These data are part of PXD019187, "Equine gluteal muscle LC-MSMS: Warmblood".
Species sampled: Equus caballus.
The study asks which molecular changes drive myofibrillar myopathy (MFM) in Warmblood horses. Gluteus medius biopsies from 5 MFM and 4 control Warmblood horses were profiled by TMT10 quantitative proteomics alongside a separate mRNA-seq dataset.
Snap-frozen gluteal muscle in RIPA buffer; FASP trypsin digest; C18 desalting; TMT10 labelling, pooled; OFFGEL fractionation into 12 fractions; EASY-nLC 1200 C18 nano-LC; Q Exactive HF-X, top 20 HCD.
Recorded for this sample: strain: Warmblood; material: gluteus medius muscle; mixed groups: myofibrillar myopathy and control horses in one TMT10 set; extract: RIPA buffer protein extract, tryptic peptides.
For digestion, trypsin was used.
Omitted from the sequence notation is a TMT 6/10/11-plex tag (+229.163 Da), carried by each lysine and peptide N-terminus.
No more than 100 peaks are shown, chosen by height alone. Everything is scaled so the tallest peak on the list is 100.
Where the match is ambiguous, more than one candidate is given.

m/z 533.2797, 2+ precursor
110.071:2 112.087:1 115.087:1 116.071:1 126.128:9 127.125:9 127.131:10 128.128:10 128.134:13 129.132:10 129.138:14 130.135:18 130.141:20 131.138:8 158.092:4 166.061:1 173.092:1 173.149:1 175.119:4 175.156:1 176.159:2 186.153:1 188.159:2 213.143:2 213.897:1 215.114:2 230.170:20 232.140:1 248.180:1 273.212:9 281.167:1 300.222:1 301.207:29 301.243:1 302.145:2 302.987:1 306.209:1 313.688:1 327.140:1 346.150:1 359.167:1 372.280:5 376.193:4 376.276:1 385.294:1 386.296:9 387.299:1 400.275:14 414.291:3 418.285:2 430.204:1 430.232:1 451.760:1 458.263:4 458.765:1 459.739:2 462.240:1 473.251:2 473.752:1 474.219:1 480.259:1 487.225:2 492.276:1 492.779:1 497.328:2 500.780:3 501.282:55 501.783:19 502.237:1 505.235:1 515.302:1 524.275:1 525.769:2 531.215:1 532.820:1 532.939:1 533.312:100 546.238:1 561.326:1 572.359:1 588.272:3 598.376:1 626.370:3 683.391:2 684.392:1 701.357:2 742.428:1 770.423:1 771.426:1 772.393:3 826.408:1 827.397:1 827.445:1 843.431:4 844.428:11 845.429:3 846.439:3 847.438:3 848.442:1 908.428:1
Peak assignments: 175.119 is y1, 232.140 is y2, 376.193 is y4, 505.235 is y5, 301.207 is b1, 414.291 is b2, 561.326 is b3, 158.092 is y1-NH3, 215.114 is y2-NH3, 302.145 is y3-NH3, 359.167 is y4-NH3, 487.225 is y5-H2O, 588.272 is y6-CH4SO, 701.357 is y7-CH4SO, 497.328 is b3-CH4SO, 626.370 is b4-CH4SO, 683.391 is b5-CH4SO, 770.423 is b6-CH4SO, 827.445 is b7-CH4SO, 273.212 is a1, 386.296 is a2, 501.282 is prec-CH4SO²⁺, 524.275 is prec-H2O²⁺, 112.087 is imm R-NH3, 230.170 is tag ion, 126.128 is reporter, 127.125 is reporter, 127.131 is reporter, 128.128 is reporter, 128.134 is reporter, 129.132 is reporter, 129.138 is reporter, 130.135 is reporter, 130.141 is reporter, 131.138 is reporter, 387.299 is a2 isotope, 501.783 is prec-CH4SO²⁺ isotope, 684.392 is b5-CH4SO isotope, 771.426 is b6-CH4SO isotope
Possible peptides:
1. AIM[Oxidation]EGSGR	confident, 99%
Precursor mass error: -3.6 ppm
Explained intensity: 60%
Cleavages seen: 6 of 7
Protein: Myosin-binding protein C, slow-type (MYBPC1, A0A3Q2L3W6)
Position in protein: 602-609
Taxon: Equus caballus
Neutral mass: 1064.545 Da
Residues whose order the peaks leave open: G5-S6